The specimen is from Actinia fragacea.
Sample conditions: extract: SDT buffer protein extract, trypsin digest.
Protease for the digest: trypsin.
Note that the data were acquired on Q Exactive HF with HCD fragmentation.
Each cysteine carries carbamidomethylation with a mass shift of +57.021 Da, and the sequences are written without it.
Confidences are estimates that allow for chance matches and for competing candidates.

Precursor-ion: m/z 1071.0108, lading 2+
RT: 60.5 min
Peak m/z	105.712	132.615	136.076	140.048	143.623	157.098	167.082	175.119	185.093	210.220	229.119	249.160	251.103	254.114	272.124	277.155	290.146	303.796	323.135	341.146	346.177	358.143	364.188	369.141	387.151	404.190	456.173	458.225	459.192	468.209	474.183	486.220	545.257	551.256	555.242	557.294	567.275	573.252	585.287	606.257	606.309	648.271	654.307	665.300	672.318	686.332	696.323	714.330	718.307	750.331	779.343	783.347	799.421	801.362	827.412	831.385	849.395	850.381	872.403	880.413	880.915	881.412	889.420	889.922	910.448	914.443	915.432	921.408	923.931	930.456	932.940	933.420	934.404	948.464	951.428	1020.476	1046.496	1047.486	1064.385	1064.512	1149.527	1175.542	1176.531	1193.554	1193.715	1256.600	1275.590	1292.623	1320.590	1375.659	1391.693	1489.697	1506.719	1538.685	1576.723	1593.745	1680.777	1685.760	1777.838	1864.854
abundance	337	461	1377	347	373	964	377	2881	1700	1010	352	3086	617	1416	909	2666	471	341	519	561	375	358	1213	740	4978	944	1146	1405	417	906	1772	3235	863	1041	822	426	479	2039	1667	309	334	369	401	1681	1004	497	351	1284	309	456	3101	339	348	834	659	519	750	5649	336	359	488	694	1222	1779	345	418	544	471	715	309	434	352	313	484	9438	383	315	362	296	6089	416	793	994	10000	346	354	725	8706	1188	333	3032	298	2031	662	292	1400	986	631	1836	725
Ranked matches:
  LYSPSSDVVELTANNFNDR (prob. 99%)
PTMs: none | Elemental formula: C92H141N25O34 | Error: -0.1 ppm | Share of listed intensity explained: 77% | Bonds covered: 17 of 18 | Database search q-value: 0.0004 | Specificity: one end was not made by the enzyme | Order not shown by the fragments: L1-Y2
Annotation: 136.076 (imm Y); 157.098 (int SP-CO); 167.082 (int SP-H2O); 175.119 (y1); 185.093 (int SP); 229.119 (int VE); 249.160 (a2); 251.103 (int YS); 254.114 (int SPS-H2O); 272.124 (int SPS); 277.155 (b2); 290.146 (y2); 346.177 (b3-H2O); 364.188 (b3); 387.151 (int PSSD); 404.190 (y3); 486.220 (int PSSDV); 551.256 (y4); 585.287 (int PSSDVV); 648.271 (y5-NH3); 665.300 (y5); 750.331 (b7); 779.343 (y6); 831.385 (b8-H2O); 849.395 (b8); 850.381 (y7); 880.413 (y16-H2O^2); 880.915 (y16-NH3^2); 881.412 (y16-NH3^2 M+1); 889.420 (y16^2); 889.922 (y16^2 M+1); 923.931 (y17-H2O^2); 930.456 (b9-H2O); 932.940 (y17^2); 933.420 (y8-H2O); 934.404 (y8-NH3); 948.464 (b9); 951.428 (y8); 1046.496 (y9-H2O); 1047.486 (y9-NH3); 1064.512 (y9); 1175.542 (y10-H2O); 1176.531 (y10-NH3); 1193.554 (y10); 1275.590 (y11-NH3); 1292.623 (y11); 1391.693 (y12); 1489.697 (y13-NH3); 1506.719 (y13); 1576.723 (y14-NH3); 1593.745 (y14); 1680.777 (y15); 1777.838 (y16); 1864.854 (y17)